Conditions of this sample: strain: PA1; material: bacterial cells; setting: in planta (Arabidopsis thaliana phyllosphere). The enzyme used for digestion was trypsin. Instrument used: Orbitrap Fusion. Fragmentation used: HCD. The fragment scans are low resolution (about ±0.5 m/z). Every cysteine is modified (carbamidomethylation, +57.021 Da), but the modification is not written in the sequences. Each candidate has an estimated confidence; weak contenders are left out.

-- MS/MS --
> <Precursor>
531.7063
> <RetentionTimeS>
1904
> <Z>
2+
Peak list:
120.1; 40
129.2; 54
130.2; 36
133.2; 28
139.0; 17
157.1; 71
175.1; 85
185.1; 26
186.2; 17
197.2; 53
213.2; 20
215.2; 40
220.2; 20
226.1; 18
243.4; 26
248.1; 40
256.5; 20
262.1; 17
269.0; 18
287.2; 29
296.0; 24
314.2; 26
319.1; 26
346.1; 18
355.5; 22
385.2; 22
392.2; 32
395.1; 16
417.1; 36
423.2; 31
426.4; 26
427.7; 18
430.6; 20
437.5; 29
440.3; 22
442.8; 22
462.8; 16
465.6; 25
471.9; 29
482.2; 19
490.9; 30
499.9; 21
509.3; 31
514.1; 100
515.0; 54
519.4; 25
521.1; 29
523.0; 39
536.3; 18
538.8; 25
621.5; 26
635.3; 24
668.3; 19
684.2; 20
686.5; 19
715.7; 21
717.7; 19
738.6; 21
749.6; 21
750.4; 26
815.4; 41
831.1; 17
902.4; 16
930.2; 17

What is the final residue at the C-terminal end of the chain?
K (lysine).

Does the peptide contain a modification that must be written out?
Yes - oxidation on M3.

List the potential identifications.
CSM[+15.9949]FEMNK (confident)

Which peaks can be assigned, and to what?
120.1 imm. F, 129.2 y1-H2O, 133.2 a1, 220.2 a2, 248.1 b2, 392.2 y3, 395.1 b3, 521.1 y4, 523.0 precursor-H2O^2+, 668.3 y5, 815.4 y6, 902.4 y7

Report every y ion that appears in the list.
y3, y4, y5, y6 and y7.

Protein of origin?
DM2 domain-containing protein (BK022_22630, A0A1S1P1F2), residues 95 to 102.

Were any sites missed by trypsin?
No missed sites.

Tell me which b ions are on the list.
b2 and b3.